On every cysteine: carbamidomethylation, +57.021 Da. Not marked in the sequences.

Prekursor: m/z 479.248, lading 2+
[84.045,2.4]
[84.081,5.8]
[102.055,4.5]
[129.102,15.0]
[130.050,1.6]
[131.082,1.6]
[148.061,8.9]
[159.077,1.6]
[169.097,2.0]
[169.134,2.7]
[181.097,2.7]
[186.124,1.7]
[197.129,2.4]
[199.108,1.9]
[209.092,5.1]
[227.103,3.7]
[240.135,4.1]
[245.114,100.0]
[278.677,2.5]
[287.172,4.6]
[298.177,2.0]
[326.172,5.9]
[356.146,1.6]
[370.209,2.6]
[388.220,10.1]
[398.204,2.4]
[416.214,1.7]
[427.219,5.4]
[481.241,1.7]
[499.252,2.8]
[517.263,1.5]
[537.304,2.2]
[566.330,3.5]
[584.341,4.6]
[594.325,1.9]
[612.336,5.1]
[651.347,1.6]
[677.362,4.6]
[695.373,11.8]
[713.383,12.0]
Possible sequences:
* KTGTPVEPE | 0.85
* TGKTPVEPE | 0.05
Formula: C41H68N10O16; Cleavages seen: 5 of 8; Residues the ladder does not order: K1-G3, P5-V6
Assigned peaks under the best match:
84.045,imm E-H2O
84.081,imm K-NH3
102.055,imm E
130.050,y1-H2O
131.082,int. TG-CO
148.061,y1
159.077,int. TG
169.134,int. PV-CO
181.097,int. TP-H2O
197.129,int. PV
199.108,int. TP
227.103,y2-H2O
245.114,y2
287.172,b3
298.177,int. TPV
326.172,int. PVE
356.146,y3-H2O
370.209,b4-H2O
388.220,b4
427.219,int. TPVE
566.330,b6-H2O
584.341,b6
695.373,b7-H2O
713.383,b7

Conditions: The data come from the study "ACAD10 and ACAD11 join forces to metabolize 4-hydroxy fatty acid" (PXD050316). The sample was obtained from Homo sapiens. Recorded for this sample: material: cell lysate affinity pull-down; extract: anti-HA pull-down. Cleaved with Glu-C. Recorded with HCD fragmentation (instrument: Orbitrap Fusion Lumos).